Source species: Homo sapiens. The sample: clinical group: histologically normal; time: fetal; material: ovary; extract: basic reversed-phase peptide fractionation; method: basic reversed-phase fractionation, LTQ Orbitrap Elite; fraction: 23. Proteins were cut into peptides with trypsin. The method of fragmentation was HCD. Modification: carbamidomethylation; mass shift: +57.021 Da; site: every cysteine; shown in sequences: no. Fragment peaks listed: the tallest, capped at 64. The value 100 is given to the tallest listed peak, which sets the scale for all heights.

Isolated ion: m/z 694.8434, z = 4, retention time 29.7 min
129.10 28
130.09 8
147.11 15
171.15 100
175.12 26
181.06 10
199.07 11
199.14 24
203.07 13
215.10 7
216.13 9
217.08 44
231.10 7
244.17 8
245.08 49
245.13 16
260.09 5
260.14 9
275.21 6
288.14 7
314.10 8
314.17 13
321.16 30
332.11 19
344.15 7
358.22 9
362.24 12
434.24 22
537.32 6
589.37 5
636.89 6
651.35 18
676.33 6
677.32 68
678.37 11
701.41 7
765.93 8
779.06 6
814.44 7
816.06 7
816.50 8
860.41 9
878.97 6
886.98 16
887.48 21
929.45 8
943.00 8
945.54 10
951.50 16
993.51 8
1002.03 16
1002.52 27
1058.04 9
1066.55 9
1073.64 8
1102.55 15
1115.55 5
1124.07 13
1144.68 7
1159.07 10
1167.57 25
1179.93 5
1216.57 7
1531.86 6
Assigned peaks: [(147.11, "y_1 +K"), (275.21, "y_2 +K"), (362.24, "y_3 +S"), (589.37, "y_5 +NL"), (816.50, "y_7 +NL"), (945.54, "y_8 +E"), (1073.64, "y_9 +K"), (537.32, "y_9(2+)"), (1144.68, "y_10 +A"), (636.89, "y_11(2+) +K"), (701.41, "y_12(2+) +E"), (765.93, "y_13(2+) +E"), (886.98, "y_15(2+) +NQ"), (951.50, "y_16(2+) +E"), (1002.03, "y_17(2+) +T"), (1066.55, "y_18(2+) +E"), (1124.07, "y_19(2+) +D"), (1167.57, "y_20(2+) +S"), (199.14, "b_2 +VV"), (314.17, "b_3 +D"), (129.10, "y_1-18"), (130.09, "y_1-17"), (943.00, "y_16-17(2+)"), (993.51, "y_17-17(2+)"), (1058.04, "y_18-17(2+)"), (1115.55, "y_19-17(2+)"), (1159.07, "y_20-17(2+)"), (171.15, "a_2"), (314.10, "internal-DES-18"), (332.11, "internal-DES"), (344.15, "internal-VDE"), (887.48, "y_15(2+) isotope")]
Putative peptide: VVDESDETENQEEKAKENLNLSKK [99%]
Modifications: none; Mass error: +1.2 ppm; Backbone bonds with an ion: 19 of 23